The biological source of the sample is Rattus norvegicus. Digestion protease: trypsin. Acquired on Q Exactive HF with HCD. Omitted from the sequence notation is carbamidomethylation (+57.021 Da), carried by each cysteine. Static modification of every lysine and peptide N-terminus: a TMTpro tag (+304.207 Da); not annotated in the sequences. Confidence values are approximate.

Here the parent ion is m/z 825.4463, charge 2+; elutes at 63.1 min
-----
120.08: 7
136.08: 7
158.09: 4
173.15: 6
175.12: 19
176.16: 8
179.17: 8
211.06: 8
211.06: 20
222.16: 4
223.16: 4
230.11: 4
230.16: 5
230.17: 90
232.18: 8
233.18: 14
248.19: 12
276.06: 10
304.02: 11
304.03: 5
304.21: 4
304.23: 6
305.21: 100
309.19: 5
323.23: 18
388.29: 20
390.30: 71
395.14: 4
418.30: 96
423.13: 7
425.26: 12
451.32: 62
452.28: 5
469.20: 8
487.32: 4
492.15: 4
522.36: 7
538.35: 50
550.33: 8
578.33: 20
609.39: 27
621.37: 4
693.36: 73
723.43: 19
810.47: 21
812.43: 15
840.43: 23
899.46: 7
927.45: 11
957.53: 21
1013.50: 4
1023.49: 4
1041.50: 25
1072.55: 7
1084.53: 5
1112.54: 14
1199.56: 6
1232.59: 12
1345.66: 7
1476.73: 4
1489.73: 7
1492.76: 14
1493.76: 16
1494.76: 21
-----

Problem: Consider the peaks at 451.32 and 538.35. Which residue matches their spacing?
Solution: The gap equals 87.03 and corresponds to serine (S), which has a residue mass of 87.03.

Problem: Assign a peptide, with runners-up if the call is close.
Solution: ICDFSNASK (confidence 99%)

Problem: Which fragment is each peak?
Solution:
| m/z | ion |
|---|---|
| 120.08 | Imm-F |
| 276.06 | internal-CD |
| 305.21 | cleaved tag |
| 390.30 | a1 |
| 418.30 | b1 |
| 423.13 | internal-CDF |
| 451.32 | y1 |
| 538.35 | y2 |
| 550.33 | a2 |
| 578.33 | b2 |
| 609.39 | y3 |
| 693.36 | b3 |
| 723.43 | y4 |
| 810.47 | y5 |
| 812.43 | a4 |
| 840.43 | b4 |
| 899.46 | a5 |
| 927.45 | b5 |
| 957.53 | y6 |
| 1023.49 | b6-18 |
| 1041.50 | b6 |
| 1072.55 | y7 |
| 1112.54 | b7 |
| 1199.56 | b8 |
| 1232.59 | y8 |

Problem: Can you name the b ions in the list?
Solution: b1, b2, b3, b4, b5, b6, b7 and b8.

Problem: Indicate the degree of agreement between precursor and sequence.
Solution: The mass error is +2.5 ppm, as the calculated m/z is 825.4443.

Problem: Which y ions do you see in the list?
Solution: y1, y2, y3, y4, y5, y6, y7 and y8.